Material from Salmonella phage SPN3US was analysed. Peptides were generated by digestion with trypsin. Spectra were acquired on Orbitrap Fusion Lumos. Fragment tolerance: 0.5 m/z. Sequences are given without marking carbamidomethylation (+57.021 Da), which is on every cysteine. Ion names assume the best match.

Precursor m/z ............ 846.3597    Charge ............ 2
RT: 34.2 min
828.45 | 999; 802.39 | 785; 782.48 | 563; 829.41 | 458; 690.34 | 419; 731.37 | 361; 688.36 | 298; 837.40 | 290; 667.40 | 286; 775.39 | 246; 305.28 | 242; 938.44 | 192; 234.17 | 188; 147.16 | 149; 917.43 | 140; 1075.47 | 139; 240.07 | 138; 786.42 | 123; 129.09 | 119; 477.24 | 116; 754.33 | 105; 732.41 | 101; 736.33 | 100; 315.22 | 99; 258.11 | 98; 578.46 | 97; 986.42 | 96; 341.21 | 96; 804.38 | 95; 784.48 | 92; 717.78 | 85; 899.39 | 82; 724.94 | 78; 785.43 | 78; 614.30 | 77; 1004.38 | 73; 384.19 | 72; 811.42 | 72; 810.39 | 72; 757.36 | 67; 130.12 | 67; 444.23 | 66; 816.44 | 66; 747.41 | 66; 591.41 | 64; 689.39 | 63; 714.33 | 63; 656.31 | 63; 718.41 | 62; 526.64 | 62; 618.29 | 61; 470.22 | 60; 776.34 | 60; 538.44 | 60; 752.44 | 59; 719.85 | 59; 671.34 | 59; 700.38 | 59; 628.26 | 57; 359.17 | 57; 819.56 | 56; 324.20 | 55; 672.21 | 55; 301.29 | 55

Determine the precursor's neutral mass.
From (m/z − 1.00728) × 2 we get 1690.705 Da.

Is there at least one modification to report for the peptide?
No reportable modification.

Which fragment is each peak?
147.16 y1 +K; 234.17 y2 +S; 305.28 y3 +A; 477.24 y5 +GD; 591.41 y6 +N; 688.36 y7 +P; 775.39 y8 +S; 938.44 y9 +Y; 1075.47 y10 +H; 538.44 y10^2+; 667.40 y12^2+ +EE; 717.78 y13^2+ +T; 258.11 b2 +EQ; 359.17 b3 +T; 754.33 b6 +EEH; 917.43 b7 +Y; 1004.38 b8 +S; 129.09 y1-H2O; 671.34 y7-NH3; 757.36 y8-H2O; 240.07 b2-H2O; 341.21 b3-H2O; 470.22 b4-H2O; 736.33 b6-H2O; 899.39 b7-H2O; 986.42 b8-H2O; 837.40 p-H2O^2+; 689.39 y7 13C; 776.34 y8 13C

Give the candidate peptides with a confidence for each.
EQTEEHYSPNGDASK
Confidence in the match: high

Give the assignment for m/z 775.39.
m/z 775.39 is assigned as y8, that is, the last 8 residues (SPNGDASK), charge 1+.

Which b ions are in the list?
b2, b3, b6, b7 and b8.

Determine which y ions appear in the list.
y1, y2, y3, y5, y6, y7, y8, y9, y10, y12 and y13.

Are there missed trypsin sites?
No.